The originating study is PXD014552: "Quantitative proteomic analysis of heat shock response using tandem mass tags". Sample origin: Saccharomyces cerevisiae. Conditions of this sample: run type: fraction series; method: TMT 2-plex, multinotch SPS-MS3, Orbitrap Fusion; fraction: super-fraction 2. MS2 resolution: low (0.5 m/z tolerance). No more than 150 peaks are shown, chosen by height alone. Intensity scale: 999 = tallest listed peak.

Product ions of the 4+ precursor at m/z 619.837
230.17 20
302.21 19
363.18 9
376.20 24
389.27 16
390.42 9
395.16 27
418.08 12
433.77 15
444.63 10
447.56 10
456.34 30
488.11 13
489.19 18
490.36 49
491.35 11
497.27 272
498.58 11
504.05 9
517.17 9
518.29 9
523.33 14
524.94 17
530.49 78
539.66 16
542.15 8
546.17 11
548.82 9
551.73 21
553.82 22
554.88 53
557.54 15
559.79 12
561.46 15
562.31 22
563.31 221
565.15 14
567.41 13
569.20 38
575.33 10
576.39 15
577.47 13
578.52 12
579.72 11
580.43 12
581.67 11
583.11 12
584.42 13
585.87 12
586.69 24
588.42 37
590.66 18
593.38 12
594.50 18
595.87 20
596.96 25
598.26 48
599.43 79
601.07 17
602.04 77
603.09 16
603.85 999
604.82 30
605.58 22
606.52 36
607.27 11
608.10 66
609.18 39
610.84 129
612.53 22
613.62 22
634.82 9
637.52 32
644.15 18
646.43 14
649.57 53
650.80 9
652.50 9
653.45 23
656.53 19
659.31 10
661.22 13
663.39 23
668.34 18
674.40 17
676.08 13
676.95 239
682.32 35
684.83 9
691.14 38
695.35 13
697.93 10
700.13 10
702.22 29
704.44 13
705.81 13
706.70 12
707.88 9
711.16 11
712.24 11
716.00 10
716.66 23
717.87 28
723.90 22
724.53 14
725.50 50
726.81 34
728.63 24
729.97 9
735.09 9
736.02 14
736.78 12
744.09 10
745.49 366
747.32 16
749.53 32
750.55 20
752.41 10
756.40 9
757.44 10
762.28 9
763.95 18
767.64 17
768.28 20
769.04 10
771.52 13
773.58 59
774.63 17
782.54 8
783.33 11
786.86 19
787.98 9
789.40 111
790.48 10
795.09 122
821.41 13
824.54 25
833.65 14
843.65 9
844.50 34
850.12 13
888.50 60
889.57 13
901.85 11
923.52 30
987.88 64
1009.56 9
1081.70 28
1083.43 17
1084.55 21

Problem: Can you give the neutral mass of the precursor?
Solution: By the relation M = (m/z − 1.00728) × 4, M is 2475.319 Da.

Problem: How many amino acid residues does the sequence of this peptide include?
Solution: Number of residues: 17.

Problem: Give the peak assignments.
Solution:
676.95	y9²⁺
745.49	y10²⁺ +H
795.09	y11²⁺ +V
456.34	b2 +(tmt)-LL
789.40	b5 +M(ox)AD
888.50	b6 +V
987.88	b7 +V
563.31	b8²⁺ +H
790.48	b5 isotope
889.57	b6 isotope

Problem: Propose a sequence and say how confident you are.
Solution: {"(tmt)-LLM(ox)ADVVHDEELK(tmt)YNGR": "confident, 99%"}